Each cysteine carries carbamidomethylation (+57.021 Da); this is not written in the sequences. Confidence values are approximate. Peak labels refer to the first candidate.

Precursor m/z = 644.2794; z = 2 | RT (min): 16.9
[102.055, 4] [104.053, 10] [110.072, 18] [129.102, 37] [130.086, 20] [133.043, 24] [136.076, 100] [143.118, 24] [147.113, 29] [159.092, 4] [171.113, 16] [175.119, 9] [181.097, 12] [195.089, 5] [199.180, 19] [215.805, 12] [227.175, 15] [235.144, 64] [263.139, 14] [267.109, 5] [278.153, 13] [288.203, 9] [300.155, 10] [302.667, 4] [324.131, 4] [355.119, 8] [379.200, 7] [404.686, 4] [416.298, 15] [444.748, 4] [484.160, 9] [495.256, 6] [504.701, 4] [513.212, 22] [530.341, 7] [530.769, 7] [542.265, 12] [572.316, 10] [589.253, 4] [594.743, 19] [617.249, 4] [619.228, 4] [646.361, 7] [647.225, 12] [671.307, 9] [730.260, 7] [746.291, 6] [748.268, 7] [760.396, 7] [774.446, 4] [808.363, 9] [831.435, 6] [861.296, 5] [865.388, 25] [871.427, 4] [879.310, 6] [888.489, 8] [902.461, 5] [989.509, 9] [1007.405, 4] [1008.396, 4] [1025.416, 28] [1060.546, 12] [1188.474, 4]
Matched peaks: 102.055: immonium E; 104.053: immonium M; 110.072: immonium H; 129.102: y1-18; 130.086: y1-17; 133.043: immonium C(cam); 136.076: immonium Y; 147.113: y1; 195.089: int. GH; 235.144: a2; 263.139: b2; 267.109: int. HE; 278.153: y2; 324.131: int. GHE; 355.119: int. CGH; 379.200: y3; 404.686: y6^2; 484.160: int. CGHE; 504.701: y8-17^2; 513.212: y8^2; 542.265: y4; 589.253: a5; 594.743: y9^2; 617.249: b5; 671.307: y5; 746.291: b6; 808.363: y6; 865.388: y7; 1007.405: y8-18; 1008.396: y8-17; 1025.416: y8; 1188.474: y9
Match: VYCGHEYTMK (prob. 99%)
Modifications: only the fixed ones; Elemental formula: C56H82N14O17S2; Theoretical neutral mass: 1286.5424 Da; Matched intensity: 65%; Protein: hydroxyacylglutathione hydrolase (EmuJ_000704000, A0A068Y8E0); Protein's organism: Echinococcus multilocularis; Stretches of unproven order: none

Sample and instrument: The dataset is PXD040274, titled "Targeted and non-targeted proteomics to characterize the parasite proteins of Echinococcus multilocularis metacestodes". Species sampled: Echinococcus multilocularis. Sample conditions: material: metacestode vesicle tissue; method: nanoLC C18, Q Exactive, data-dependent label-free. Digestion of the proteins employed trypsin. Dissociation method: HCD.